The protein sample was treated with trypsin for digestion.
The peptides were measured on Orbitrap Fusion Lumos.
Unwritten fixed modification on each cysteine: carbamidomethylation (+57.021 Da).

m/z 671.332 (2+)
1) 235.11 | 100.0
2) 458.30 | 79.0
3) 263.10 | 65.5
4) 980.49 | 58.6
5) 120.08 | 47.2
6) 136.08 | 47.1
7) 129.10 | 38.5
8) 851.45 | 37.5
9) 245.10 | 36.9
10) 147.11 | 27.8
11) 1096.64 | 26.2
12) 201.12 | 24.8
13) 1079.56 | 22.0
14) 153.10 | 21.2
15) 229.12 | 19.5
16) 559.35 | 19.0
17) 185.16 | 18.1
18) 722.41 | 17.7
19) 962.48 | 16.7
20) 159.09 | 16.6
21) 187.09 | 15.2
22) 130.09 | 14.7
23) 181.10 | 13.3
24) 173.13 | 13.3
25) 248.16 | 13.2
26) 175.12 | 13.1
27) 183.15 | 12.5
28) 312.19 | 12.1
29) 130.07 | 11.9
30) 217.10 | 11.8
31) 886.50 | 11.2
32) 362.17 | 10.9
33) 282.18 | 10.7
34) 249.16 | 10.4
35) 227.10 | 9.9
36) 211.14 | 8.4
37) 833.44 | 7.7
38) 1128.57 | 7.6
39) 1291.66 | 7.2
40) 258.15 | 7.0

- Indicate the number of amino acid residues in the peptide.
  Residues: 11.

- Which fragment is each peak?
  {"120.08": "immonium F", "129.10": "y1-H2O", "130.09": "y1-NH3", "136.08": "immonium Y", "147.11": "y1", "183.15": "int(PL-CO)", "201.12": "int(VE-CO)", "211.14": "int(PL)", "229.12": "int(VE)", "235.11": "a2", "245.10": "b2-H2O", "248.16": "y2", "263.10": "b2", "312.19": "int(TPL)", "362.17": "b3", "458.30": "y4", "559.35": "y5", "722.41": "y6", "833.44": "y7-H2O", "851.45": "y7", "962.48": "y8-H2O", "980.49": "y8", "1079.56": "y9"}

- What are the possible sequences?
    DFVEEYTPLTK (0.99)

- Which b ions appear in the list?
  b2 and b3.

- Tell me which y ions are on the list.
  y1, y2, y4, y5, y6, y7, y8 and y9.

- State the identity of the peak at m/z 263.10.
  The peak at m/z 263.10 is the ion b2, which here means the first 2 residues (DF), charge 1+.